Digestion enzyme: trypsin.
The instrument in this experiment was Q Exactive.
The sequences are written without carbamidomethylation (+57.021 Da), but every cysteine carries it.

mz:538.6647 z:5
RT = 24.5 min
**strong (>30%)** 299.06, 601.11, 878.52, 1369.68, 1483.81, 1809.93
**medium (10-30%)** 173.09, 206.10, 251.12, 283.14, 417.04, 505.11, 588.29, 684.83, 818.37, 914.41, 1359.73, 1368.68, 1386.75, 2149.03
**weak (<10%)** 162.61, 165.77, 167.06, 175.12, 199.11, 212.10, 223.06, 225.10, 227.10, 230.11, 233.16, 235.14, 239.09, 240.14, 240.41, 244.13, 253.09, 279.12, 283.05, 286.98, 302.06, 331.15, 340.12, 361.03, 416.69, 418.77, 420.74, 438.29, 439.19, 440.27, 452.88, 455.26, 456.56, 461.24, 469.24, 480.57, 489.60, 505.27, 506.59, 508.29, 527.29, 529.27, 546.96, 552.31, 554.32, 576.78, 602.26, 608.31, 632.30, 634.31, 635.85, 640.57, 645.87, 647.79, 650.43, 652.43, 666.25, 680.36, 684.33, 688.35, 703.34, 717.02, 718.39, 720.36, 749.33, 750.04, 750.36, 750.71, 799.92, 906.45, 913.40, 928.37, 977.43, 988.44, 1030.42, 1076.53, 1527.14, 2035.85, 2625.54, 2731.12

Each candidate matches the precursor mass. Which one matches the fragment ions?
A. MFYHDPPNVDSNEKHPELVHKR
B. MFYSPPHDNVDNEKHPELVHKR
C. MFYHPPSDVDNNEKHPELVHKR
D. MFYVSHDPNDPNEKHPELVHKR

Answer: D
Count of matched b and y ions: 8 for A, 8 for B, 8 for C and 14 for D.

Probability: 0.99
Explained peaks:
- 175.12: y1
- 251.12: a2
- 279.12: b2
- 340.12: int. SHD
- 439.19: int. VSHD
- 440.27: y3
- 469.24: int. PNEK
- 508.29: y8++
- 652.43: y5
- 717.02: y18+++
- 750.04: y19+++
- 799.92: y13++
- 878.52: y7
- 977.43: b8
- 1386.75: y11
- 1483.81: y12
- 1809.93: y15
- 2149.03: y18